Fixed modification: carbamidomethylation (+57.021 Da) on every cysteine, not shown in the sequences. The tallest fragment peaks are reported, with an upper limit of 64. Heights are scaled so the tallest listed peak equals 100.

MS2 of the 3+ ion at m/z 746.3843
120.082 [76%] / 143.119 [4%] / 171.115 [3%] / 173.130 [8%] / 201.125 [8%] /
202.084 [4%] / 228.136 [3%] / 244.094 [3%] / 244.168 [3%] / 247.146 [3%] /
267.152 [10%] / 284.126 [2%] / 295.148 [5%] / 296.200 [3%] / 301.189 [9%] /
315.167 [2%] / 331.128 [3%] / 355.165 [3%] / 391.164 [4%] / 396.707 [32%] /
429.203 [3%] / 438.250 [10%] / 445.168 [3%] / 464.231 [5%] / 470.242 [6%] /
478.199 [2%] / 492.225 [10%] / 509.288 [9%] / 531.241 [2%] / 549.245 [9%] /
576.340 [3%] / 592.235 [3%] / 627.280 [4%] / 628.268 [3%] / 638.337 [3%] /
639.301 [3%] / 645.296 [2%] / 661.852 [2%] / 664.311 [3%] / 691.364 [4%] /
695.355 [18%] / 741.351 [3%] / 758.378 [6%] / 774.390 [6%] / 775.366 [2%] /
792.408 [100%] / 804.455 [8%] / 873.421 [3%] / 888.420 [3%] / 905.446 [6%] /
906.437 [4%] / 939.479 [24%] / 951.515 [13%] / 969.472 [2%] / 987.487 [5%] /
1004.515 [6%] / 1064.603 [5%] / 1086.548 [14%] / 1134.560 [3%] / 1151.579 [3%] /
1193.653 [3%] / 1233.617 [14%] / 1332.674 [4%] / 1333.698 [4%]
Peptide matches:
- LSLNSNEFVFFFPGEAHGPK [strong]
PTMs: none | Formula: C106H149N25O29 | Calculated monoisotopic mass: 2236.0953 Da | Precursor error: +16.0 ppm | Matched intensity: 83% | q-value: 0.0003 | Measured neutral mass: 2236.131 Da | Residues the ladder does not order: L1-S2, L3-E7, P19-K20
Annotation: y2 (244.168); y3 (301.189); y4 (438.250); y5 (509.288); y6 (638.337); y7 (695.355); y8 (792.408); y8++ (396.707); y9 (939.479); y9++ (470.242); y10 (1086.548); y11 (1233.617); b2 (201.125); b7 (758.378); b8 (905.446); b9 (1004.515); b10 (1151.579); y8-H2O (774.390); b3-H2O (296.200); b7-NH3 (741.351); b8-NH3 (888.420); b9-NH3 (987.487); b10-NH3 (1134.560); a2 (173.130); internal-NS (202.084); internal-LN (228.136); internal-NE (244.094); internal-FV (247.146); internal-FF-CO (267.152); internal-PGE (284.126); internal-FF (295.148); internal-SLN (315.167); internal-SNE (331.128); internal-PGEA (355.165); internal-NEF (391.164); internal-SNEF (478.199); internal-PGEAH (492.225); internal-PGEAHG (549.245); immonium F (120.082)

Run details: The protein sample was treated with trypsin for digestion. Run on Orbitrap Fusion Lumos, fragmented with HCD.